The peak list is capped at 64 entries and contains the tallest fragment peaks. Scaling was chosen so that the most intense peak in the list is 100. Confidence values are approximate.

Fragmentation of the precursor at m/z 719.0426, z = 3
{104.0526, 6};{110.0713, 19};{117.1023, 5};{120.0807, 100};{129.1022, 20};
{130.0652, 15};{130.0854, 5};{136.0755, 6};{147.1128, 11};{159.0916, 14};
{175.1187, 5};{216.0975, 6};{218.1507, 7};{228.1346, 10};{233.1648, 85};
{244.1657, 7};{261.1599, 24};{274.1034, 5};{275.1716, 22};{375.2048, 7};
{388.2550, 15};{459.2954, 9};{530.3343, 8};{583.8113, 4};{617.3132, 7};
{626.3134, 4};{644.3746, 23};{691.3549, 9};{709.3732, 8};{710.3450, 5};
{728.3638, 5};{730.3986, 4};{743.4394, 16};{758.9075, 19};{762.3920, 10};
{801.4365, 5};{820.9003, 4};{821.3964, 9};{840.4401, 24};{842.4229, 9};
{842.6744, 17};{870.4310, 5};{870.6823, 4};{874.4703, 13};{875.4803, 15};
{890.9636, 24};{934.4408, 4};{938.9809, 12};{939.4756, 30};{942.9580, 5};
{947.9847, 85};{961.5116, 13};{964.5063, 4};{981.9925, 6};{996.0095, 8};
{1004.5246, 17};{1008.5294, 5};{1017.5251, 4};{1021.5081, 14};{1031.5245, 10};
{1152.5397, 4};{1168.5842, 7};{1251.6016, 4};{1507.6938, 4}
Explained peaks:
147.1128: y1+
218.1507: y2+
275.1716: y3+
388.2550: y4+
459.2954: y5+
530.3343: y6+
644.3746: y7+
743.4394: y8+
961.5116: y10+
709.3732: y13++
758.9075: y14++
840.4401: y15++
890.9636: y16++
947.9847: y17++
1004.5246: y18++
261.1599: b2+
375.2048: b3+
1008.5294: b8+
129.1022: y1-H2O+
130.0854: y1-NH3+
938.9809: y17-H2O++
939.4756: y17-NH3++
996.0095: b18-H2O++
233.1648: a2+
216.0975: internal-NT
104.0526: Imm-M
120.0807: Imm-F
136.0755: Imm-Y
159.0916: Imm-W
Putative IDs:
* FLNTYVRNWSMVNAALGAK (very strong)
Modified residues: none
Formula: C98H151N27O26S
Theoretical neutral mass: 2154.1044 Da
Precursor error: +0.7 ppm
Protein match: PDZ domain-containing protein (Amuc_2107, B2UPN8)
Residues: 982-1000
Neutral mass: 2154.106 Da
Probably co-isolated: VQAAMAEGDERARKIYETIGVHFGYAIAHYAR, charge 5, m/z 719.57; its peaks: y1+ 175.1187, b2+ 228.1346, y5+ 617.3132, y6+ 730.3986, y7+ 801.4365, y8+ 964.5063, y10+ 1168.5842

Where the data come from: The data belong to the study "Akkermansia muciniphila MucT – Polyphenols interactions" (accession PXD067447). The sample is from Akkermansia muciniphila ATCC BAA-835. Conditions of this sample: strain: MucT (ATCC BAA-835); material: cells; medium: basal medium; treatment: vehicle control; time: 12 h. Proteolysis: trypsin. These are HCD spectra acquired on Orbitrap Exploris 480.